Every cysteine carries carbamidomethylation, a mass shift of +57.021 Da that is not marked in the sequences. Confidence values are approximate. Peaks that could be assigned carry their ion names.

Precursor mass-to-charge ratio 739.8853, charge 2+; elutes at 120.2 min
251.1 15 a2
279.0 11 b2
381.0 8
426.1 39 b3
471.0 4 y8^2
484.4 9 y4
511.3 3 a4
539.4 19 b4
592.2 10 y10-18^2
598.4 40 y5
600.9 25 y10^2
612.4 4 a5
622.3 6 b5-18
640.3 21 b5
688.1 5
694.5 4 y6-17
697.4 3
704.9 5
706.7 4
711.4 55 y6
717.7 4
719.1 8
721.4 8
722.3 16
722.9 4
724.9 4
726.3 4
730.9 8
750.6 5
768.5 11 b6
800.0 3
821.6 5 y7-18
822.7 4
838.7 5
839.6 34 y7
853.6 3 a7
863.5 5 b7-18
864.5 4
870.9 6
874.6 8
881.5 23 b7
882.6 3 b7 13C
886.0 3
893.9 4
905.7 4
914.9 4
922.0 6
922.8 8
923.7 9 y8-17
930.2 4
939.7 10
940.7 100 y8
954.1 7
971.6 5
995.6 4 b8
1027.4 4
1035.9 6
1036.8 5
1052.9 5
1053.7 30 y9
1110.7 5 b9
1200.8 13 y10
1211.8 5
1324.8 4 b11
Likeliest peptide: DYFITQLNDTLK(+8.01) (confidence 99%)
PTMs: a heavy SILAC label on K12
Molecular formula: C61[13C]6H103N13[15N]2O22
Explained intensity: 73%
Cleavages seen: 9 of 11
Residues the ladder does not order: D1-Y2, T10-L11

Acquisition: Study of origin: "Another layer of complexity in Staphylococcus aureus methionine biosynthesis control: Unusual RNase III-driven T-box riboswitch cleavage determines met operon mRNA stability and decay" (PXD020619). The sample was prepared from Staphylococcus aureus subsp. aureus str. Newman. The study examines how a T-box riboswitch and RNase III/RNase J-mediated RNA decay control the methionine biosynthesis operon metICFE-mdh in Staphylococcus aureus. For proteomics, bacteria grown in chemically defined medium without methionine were given methionine and sampled over time, both for label-free protein quantification and for protein half-life determination by a SILAC-style heavy/light arginine and lysine medium switch. Digestion enzyme: trypsin. Method used for fragmentation: CID. Expect fragment mass errors of up to 0.5 m/z.